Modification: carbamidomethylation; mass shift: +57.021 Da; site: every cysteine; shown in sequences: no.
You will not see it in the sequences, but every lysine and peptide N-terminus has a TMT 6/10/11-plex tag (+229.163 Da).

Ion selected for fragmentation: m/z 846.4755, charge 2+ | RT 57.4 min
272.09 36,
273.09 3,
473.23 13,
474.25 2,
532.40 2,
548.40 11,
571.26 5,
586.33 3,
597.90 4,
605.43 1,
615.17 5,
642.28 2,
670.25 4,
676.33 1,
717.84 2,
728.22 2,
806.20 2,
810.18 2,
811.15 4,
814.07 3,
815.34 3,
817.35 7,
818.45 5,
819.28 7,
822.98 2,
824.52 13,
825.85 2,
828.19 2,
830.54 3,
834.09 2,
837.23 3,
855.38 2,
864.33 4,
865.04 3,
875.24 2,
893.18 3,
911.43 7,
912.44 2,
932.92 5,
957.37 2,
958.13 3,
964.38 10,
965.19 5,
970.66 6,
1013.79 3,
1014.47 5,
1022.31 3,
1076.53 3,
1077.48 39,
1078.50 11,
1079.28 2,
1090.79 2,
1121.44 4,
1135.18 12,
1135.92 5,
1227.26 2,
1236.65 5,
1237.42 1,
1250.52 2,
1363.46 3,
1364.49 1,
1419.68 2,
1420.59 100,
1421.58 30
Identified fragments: y2 +PR (272.09) | y5 +PMD (615.17) | y7 +FI (875.24) | y8 +F (1022.31) | y9 +V (1121.44) | b3 +VLE (571.26) | b4 +V (670.25) | b5 +F (817.35) | b6 +F (964.38) | b7 +I (1077.48) | b10 +PMD (1420.59) | a4 (642.28) | b6 isotope (965.19) | b7 isotope (1078.50) | b10 isotope (1421.58)
Best hit: VLEVFFIPMDPR - very high
Mods: only the fixed ones
Molecular formula: C78[13C]4H127N16[15N]O19S
Monoisotopic mass: 1690.9319 Da
Error: +2.7 ppm
Intensity explained: 59%
Bonds covered: 6 of 11
Order taken from the database: V1-E3, P8-D10, P11-R12

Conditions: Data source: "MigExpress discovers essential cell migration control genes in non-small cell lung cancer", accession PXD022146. Sample organism: Homo sapiens. Sample details: material: cultured cells (cell lysate); medium: RPMI with 10% FBS. Proteolysis was carried out with trypsin. Note that the data were acquired on Orbitrap Fusion Lumos with CID fragmentation. The fragment scans are low resolution (about ±0.5 m/z).